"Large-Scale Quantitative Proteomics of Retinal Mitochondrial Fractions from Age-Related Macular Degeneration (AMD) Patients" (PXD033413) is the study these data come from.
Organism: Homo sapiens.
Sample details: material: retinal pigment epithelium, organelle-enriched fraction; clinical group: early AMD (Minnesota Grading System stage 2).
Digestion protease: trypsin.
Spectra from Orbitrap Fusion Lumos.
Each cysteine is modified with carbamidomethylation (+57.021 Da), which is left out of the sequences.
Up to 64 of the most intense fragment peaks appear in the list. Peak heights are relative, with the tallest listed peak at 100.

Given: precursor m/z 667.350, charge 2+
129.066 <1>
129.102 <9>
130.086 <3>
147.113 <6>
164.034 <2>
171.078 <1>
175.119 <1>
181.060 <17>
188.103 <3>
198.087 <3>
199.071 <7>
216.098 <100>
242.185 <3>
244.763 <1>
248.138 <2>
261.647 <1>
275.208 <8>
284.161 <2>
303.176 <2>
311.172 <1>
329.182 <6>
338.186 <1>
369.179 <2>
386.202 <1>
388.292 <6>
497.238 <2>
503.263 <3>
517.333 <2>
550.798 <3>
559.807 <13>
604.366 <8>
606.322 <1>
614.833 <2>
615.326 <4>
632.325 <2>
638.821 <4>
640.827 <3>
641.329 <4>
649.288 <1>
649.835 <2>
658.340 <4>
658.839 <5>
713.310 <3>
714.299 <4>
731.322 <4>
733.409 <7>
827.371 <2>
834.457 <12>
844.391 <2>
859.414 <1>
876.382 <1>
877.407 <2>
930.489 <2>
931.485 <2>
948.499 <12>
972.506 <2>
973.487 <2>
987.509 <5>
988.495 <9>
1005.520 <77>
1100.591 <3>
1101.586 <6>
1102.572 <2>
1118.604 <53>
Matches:
1) SQIGNTESELKK 99%
Mods: none; Theoretical neutral mass: 1332.6885 Da; Intensity explained: 84%; Precursor neutral mass: 1332.685 Da
Peak labels: 129.10 [y1-H2O], 130.09 [y1-NH3], 147.11 [y1], 188.10 [a2], 198.09 [b2-H2O], 199.07 [b2-NH3], 216.10 [b2], 242.19 [int(LK)], 275.21 [y2], 311.17 [b3-H2O], 329.18 [b3], 369.18 [b4-NH3], 386.20 [b4], 388.29 [y3], 503.26 [y9++], 517.33 [y4], 550.80 [y10-H2O++], 559.81 [y10++], 604.37 [y5], 614.83 [y11-H2O++], 615.33 [y11-NH3++], 658.34 [precursor-H2O++], 658.84 [precursor-NH3++], 713.31 [b7-NH3], 733.41 [y6], 834.46 [y7], 930.49 [y8-H2O], 948.50 [y8], 987.51 [y9-H2O], 988.50 [y9-NH3], 1005.52 [y9], 1100.59 [y10-H2O], 1101.59 [y10-NH3], 1118.60 [y10]